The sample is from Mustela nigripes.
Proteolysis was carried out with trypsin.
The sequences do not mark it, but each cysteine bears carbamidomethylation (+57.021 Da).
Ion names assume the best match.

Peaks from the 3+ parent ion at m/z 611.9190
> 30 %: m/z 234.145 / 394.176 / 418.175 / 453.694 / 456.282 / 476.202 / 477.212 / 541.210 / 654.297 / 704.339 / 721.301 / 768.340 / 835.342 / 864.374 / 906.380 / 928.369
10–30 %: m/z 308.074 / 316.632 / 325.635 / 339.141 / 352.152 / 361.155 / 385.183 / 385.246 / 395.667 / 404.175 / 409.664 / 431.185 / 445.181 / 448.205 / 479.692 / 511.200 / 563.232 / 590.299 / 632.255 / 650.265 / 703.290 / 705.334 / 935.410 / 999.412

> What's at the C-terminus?
Lysine [K].

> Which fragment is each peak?
234.145 is y2, 394.176 is y3, 541.210 is y4, 654.297 is y5, 768.340 is y6, 928.369 is y7, 999.412 is y8, 339.141 is b3, 476.202 is b4, 563.232 is b5, 650.265 is b6, 325.635 is b6++, 721.301 is b7, 361.155 is b7++, 835.342 is b8, 418.175 is b8++, 906.380 is b9, 453.694 is b9++, 477.212 is y4-CH4SO, 590.299 is y5-CH4SO, 704.339 is y6-CH4SO, 864.374 is y7-CH4SO, 935.410 is y8-CH4SO, 632.255 is b6-H2O, 316.632 is b6-H2O++, 703.290 is b7-H2O, 352.152 is b7-H2O++, 409.664 is b8-NH3++, 445.181 is b9-NH3++, 448.205 is a4, 308.074 is internal-M[+15.9949]C

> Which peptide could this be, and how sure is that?
NSHHSSANACNIM[+15.9949]CSK (0.99)

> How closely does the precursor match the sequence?
Referenced to the computed m/z of 611.9190, the error is 0.0 ppm.

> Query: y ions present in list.
y2, y3, y4, y5, y6, y7 and y8.

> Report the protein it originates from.
Lysozyme C, milk isozyme (LOC101678467, M3YU13, Mustela putorius), residues 86 to 101 (other genes whose proteins hold it: 1).